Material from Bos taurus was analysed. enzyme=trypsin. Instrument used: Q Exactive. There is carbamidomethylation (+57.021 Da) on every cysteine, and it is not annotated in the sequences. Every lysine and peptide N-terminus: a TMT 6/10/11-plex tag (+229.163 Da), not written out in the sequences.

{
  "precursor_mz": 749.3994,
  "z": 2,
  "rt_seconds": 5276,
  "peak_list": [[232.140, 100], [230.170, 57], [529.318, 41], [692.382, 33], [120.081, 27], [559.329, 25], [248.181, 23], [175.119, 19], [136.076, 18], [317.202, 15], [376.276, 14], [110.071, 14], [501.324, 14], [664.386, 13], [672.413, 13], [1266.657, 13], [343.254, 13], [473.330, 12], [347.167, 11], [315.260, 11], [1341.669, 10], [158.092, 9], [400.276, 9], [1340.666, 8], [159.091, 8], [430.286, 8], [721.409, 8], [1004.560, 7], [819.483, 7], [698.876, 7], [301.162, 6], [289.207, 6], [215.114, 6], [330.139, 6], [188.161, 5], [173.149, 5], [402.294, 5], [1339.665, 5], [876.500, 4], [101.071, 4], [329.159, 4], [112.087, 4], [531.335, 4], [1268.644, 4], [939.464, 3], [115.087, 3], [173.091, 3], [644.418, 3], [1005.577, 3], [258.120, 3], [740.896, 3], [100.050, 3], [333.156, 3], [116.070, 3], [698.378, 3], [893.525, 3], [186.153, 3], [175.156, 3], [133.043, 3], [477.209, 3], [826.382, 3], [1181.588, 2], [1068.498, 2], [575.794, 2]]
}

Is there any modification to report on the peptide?
Yes, it bears deamidation on N9.

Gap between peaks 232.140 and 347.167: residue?
That is a gap of 115.027, so it matches asparagine (N) with deamidation (residue mass 115.027).

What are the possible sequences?
SIEIFGQFN(deam)GR [0.99]

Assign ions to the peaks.
- 175.119: y1
- 232.140: y2
- 347.167: y3
- 826.382: y7
- 939.464: y8
- 1181.588: y10
- 317.202: b1
- 430.286: b2
- 559.329: b3
- 672.413: b4
- 819.483: b5
- 876.500: b6
- 1004.560: b7
- 1266.657: b9
- 158.092: y1-NH3
- 215.114: y2-NH3
- 329.159: y3-H2O
- 330.139: y3-NH3
- 477.209: y4-NH3
- 289.207: a1
- 402.294: a2
- 531.335: a3
- 644.418: a4
- 333.156: int FGQ
- 101.071: Imm-Q
- 112.087: Imm-R-NH3
- 120.081: Imm-F
- 230.170: intact tag

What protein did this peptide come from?
Complement component C9 (C9, Q3MHN2), residues 64 to 74.

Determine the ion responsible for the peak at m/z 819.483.
Assignment for m/z 819.483: b5, i.e. the first 5 residues (SIEIF), charge 1+.

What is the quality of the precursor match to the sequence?
The error is +1.1 ppm, given a calculated m/z of 749.3986.